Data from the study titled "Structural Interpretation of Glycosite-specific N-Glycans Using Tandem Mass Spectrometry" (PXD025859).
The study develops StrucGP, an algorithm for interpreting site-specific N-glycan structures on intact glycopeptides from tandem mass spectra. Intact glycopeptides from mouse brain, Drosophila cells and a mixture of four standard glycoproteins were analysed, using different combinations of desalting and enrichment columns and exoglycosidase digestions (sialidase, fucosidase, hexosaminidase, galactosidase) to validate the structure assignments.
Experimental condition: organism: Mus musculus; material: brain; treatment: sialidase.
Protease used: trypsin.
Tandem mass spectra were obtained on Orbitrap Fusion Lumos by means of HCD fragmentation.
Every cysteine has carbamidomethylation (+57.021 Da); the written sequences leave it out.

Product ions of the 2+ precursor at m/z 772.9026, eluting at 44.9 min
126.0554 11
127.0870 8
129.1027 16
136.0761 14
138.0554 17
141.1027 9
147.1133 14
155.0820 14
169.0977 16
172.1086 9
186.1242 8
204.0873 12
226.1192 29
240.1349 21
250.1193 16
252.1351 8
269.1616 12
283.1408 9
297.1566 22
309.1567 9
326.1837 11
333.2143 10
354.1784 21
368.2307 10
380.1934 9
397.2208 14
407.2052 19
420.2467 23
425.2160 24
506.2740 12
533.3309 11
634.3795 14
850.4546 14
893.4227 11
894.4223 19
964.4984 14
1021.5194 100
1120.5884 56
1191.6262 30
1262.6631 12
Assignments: GP-CO internal (127.09), y1-H2O (129.10), PA-CO internal (141.10), y1 (147.11), GP internal (155.08), PA internal (169.10), AGP internal (226.12), PAA internal (240.13), b4 (283.14), AGPA internal (297.16), a5 (326.18), y3 (333.21), b5 (354.18), a6 (397.22), b6-H2O (407.21), y4 (420.25), b6 (425.22), b7-H2O (506.27), y5 (533.33), y6 (634.38), y8 (850.45), b11-H2O (893.42), y9 (964.50), y10 (1021.52), y11 (1120.59), y12 (1191.63), y13 (1262.66)
Possible identities:
- GAGPAAVGNSETLSSVK, confident, 99%
Modified residues: none
Calculated mass: 1543.7842 Da
Explained intensity: 78%
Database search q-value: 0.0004
Source protein: G protein-regulated inducer of neurite outgrowth 1 (Gprin1, Q3UNH4)
Species: Mus musculus
Neutral mass: 1543.791 Da
Order taken from the database: G1-P4, S10-E11, S15-V16